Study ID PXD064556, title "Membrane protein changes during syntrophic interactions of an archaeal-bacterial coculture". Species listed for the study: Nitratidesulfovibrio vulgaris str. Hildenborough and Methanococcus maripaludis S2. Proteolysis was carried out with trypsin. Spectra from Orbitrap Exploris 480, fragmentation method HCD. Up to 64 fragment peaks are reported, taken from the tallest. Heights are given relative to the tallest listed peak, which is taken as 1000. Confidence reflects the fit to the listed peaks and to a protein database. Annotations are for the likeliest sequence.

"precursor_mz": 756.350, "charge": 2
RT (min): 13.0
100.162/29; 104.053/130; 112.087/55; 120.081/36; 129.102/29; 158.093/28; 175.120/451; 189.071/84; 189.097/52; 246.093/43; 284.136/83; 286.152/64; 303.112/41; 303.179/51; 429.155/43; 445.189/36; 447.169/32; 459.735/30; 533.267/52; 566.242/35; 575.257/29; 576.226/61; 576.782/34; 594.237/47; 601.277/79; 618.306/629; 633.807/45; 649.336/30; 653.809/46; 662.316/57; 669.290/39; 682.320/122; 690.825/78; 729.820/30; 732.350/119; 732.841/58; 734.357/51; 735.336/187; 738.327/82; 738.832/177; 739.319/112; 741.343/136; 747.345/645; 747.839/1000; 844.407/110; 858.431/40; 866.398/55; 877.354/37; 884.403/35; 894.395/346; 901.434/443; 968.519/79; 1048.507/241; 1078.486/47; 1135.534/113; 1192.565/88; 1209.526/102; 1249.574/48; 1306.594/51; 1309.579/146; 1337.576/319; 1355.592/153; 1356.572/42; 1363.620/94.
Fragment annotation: imm. M 104.053, imm. R-NH3 112.087, imm. F 120.081, y1-NH3 158.093, y1 175.120, b2 189.071, b3 246.093, y2-NH3 286.152, b4 303.112, y2 303.179, b6-H2O 429.155, b6 447.169, y8++ 459.735, y9++ 533.267, a7 566.242, b7-H2O 576.226, y10++ 576.782, b7 594.237, y5-NH3 601.277, y5 618.306, y12++ 633.807, y13-NH3++ 653.809, y13++ 662.316, b14++ 669.290, y14-NH3++ 682.320, y14++ 690.825, p-H2O++ 747.345, p-NH3++ 747.839, y7-NH3 844.407, a10 866.398, b10-NH3 877.354, b10 894.395, y8-NH3 901.434, y9-NH3 1048.507, b12 1078.486, y10-NH3 1135.534, y11-NH3 1192.565, b13 1209.526, y12-NH3 1249.574, y13-NH3 1306.594, a14 1309.579, b14 1337.576, y14-NH3 1363.620
Candidate sequences: {"MGGGGSFGSRPSMQR": "confident"}
Mods: none
Chemical formula: C60H98N22O20S2
Share of listed intensity explained: 80%
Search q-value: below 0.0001
Taxon: Nitratidesulfovibrio vulgaris
Order not shown by the fragments: G8-R10, P11-S12